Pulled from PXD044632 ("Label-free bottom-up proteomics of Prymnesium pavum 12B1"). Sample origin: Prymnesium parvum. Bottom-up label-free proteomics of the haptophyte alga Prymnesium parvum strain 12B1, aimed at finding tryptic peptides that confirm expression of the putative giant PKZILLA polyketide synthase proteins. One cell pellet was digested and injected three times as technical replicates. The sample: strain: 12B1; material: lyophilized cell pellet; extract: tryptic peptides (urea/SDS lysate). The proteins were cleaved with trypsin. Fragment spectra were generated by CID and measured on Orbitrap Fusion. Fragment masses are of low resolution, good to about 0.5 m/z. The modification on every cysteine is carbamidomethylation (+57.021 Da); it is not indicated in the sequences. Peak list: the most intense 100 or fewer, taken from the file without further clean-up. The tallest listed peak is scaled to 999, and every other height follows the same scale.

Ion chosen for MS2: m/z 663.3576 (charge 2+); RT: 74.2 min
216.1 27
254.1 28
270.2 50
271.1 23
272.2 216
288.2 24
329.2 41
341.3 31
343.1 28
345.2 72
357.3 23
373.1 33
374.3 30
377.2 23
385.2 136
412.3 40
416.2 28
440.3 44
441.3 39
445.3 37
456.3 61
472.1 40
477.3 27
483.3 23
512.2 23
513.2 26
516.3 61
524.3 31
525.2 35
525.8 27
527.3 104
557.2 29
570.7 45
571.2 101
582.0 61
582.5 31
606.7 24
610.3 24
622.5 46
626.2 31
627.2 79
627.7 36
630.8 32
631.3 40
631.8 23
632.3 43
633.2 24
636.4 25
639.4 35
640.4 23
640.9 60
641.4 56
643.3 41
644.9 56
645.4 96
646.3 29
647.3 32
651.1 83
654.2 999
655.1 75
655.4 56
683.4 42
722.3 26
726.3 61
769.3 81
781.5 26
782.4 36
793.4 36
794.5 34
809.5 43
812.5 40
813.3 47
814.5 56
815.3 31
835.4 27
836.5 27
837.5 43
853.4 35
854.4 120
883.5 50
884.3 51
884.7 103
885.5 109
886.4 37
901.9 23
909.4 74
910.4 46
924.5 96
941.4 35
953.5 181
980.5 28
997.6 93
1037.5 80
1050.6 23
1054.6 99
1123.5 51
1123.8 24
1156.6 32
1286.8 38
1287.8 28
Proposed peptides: {"QSILDNGAAAIPR": "high, 99%"}
Modifications: none | Formula: C56H96N18O19 | Calculated mass: 1324.7099 Da | Bonds covered: 8 of 12 | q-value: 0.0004 | Source protein: Fibronectin type III-like domain-containing protein (AB1Y20_017613, A0AB34JNX6) | Location: 54-66 | Neutral mass: 1324.701 Da | Stretches of unproven order: Q1-S2, N6-A8, P12-R13
Peaks accounted for: b2 = 216.1; y2-H2O = 254.1; y2 = 272.2; b3 = 329.2; y3 = 385.2; y4 = 456.3; y5 = 527.3; b5 = 557.2; precursor-H2O++ = 654.2; y8 = 769.3; b8-H2O = 781.5; b8-NH3 = 782.4; b9-NH3 = 853.4; y9 = 884.7; b10-NH3 = 924.5; b10 = 941.4; y10-NH3 = 980.5; y10 = 997.6; b11-NH3 = 1037.5; b11 = 1054.6